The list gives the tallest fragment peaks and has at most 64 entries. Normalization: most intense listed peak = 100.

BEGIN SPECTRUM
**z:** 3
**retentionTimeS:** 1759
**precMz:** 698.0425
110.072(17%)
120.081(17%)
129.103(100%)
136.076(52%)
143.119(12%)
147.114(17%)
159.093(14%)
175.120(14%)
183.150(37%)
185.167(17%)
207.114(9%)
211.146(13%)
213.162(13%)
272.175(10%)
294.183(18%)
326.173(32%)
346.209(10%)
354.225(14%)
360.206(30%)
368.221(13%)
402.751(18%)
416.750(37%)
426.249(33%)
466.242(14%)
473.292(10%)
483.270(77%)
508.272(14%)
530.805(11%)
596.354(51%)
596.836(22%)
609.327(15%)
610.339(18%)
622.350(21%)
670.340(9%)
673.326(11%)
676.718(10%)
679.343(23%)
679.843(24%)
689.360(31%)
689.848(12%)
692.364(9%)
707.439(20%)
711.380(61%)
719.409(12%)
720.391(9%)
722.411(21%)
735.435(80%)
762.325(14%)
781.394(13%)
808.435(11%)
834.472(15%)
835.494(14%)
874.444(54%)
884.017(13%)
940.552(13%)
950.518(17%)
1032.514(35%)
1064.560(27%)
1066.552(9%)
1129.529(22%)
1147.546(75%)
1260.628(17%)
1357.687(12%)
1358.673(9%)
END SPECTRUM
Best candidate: KVHAWIPIDGTYDLGPGPR
How sure: confident, 99%
PTMs: none
Molecular formula: C97H146N26O26
Error: +7.4 ppm
Intensity explained: 58%
From protein: succinate dehydrogenase (DEACI_2531, A0A8S0WZ93)
Stretches of unproven order: K1-W5, G10-T11, P16-G17
Identified fragments:
imm H: 110.072
imm Y: 136.076
imm W: 159.093
y1: 175.120
b2-NH3: 211.146
y2: 272.175
internal PID: 326.173
b6^2+: 368.221
b7^2+: 416.750
y4: 426.249
y5-NH3: 466.242
b8^2+: 473.292
y5: 483.270
internal HAWI: 508.272
b9^2+: 530.805
y6: 596.354
b5: 622.350
y13-H2O^2+: 670.340
y13^2+: 679.343
y13^2+ isotope: 679.843
p-NH3^3+: 692.364
a6: 707.439
y7: 711.380
b6: 735.435
y8: 874.444
y10: 1032.514
y11-H2O: 1129.529
y11: 1147.546
y12: 1260.628
y13: 1357.687

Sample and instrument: The sample was taken from Acididesulfobacillus acetoxydans. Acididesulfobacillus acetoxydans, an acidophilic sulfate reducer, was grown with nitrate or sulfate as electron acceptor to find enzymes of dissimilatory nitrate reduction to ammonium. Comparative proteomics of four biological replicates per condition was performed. Sample details: strain: DSM 29876; material: cells; medium: anoxic basal medium with glycerol and yeast extract; time: mid-exponential phase; treatment: nitrate as electron acceptor (20 mM nitrate). The digestion used trypsin. The fragmentation method was HCD, and the measurements were made on Orbitrap Exploris 480.